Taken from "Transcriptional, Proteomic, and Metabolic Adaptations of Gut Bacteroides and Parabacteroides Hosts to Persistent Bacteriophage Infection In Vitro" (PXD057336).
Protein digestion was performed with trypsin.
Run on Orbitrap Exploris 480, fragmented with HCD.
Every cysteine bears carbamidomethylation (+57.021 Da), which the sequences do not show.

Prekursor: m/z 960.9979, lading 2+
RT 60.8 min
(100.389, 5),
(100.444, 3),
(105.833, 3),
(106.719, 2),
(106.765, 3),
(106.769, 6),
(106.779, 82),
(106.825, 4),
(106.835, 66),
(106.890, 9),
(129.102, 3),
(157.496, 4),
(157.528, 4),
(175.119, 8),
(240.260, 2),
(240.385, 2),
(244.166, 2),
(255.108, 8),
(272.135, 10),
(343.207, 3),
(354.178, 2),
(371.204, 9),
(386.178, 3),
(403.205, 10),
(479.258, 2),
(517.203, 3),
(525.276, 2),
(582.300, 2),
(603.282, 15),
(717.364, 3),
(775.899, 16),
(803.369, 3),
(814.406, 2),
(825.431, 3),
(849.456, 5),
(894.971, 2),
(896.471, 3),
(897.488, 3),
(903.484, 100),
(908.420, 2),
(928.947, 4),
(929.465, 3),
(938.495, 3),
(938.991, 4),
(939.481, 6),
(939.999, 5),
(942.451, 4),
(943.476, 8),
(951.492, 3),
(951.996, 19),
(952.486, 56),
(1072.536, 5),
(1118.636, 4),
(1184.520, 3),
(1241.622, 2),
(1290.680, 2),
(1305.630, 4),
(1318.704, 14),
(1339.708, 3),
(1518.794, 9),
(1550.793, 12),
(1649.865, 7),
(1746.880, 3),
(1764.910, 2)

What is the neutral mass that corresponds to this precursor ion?
Computed: 1919.981 Da. Method: (m/z − 1.00728) × 2.

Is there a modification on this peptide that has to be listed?
None to report.

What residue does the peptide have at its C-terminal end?
R, that is, arginine.

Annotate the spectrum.
ion	m/z
y1	175.119
y3	403.205
y5	603.282
y7	803.369
y10	1072.536
y13	1339.708
y16	1550.793
y16(2+)	775.899
y17	1649.865
y17(2+)	825.431
y18(2+)	903.484
b2	272.135
b3	371.204
b5	525.276
b6	582.300
b9	849.456
b12	1118.636
b14	1318.704
b16	1518.794
b18	1746.880
y3-NH3	386.178
y18-NH3(2+)	894.971
b2-NH3	255.108
b3-NH3	354.178
a3	343.207
parent-H2O(2+)	951.996
parent-NH3(2+)	952.486
int(PGGPAV)	479.258

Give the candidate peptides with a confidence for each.
DRVPGGPAVIGVAEAENNR, probability 99%

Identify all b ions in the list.
b2, b3, b5, b6, b9, b12, b14, b16 and b18.

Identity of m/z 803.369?
The ion observed at m/z 803.369 is y7. It represents the last 7 residues (AEAENNR), charge 1+.